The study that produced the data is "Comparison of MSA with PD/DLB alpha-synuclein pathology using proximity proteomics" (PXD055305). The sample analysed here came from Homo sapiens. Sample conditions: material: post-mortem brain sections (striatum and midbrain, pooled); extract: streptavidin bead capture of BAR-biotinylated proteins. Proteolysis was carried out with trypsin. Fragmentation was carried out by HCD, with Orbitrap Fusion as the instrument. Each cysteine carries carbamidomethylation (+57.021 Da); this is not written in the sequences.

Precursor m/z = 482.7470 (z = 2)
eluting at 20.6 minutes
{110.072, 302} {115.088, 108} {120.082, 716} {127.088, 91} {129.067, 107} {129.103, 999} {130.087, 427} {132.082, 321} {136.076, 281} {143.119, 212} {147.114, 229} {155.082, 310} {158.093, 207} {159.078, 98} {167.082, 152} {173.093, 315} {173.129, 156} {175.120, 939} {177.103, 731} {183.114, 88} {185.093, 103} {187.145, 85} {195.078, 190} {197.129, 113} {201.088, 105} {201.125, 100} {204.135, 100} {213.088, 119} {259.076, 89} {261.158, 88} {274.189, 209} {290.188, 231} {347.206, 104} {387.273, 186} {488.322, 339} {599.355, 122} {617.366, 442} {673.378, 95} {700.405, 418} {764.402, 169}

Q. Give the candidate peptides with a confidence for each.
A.
1) AEM[Oxidation]ETLVR	very strong

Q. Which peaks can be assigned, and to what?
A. [(175.120, "y1"), (617.366, "y5"), (700.405, "y6-CH4SO"), (488.322, "y4"), (173.093, "a2"), (274.189, "y2"), (158.093, "y1-NH3"), (387.273, "y3"), (764.402, "y6"), (599.355, "y5-H2O"), (201.088, "b2")]

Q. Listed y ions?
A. y1, y2, y3, y4, y5 and y6.

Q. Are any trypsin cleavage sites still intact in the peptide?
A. There are none.